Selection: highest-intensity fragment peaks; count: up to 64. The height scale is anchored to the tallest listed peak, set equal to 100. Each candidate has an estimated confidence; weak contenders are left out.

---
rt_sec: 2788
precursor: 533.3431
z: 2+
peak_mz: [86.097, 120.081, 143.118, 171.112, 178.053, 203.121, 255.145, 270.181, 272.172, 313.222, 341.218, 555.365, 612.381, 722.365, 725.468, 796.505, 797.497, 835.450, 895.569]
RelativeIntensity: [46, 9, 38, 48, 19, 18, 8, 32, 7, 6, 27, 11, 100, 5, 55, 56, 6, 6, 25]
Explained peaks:
  272.172 y2+
  555.365 y5+
  612.381 y6+
  725.468 y7+
  796.505 y8+
  895.569 y9+
  171.112 b2+
  270.181 b3+
  341.218 b4+
  255.145 y2-NH3+
  143.118 a2+
  313.222 a4+
  86.097 immonium L/I
Candidates, best first: {"AVVAIGGLLPR": 0.99}
Formula: C49H88N14O12
Mass error: +1.0 ppm
Explained intensity: 88%
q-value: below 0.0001
Species: Amycolatopsis mediterranei
Stretches of unproven order: A1-V2, G7-L9, P10-R11

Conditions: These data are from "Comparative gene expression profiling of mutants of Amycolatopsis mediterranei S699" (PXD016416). The sample was prepared from Amycolatopsis mediterranei S699. Sample details: material: cells. Digestion of the proteins employed trypsin. Acquisition was done on Q Exactive.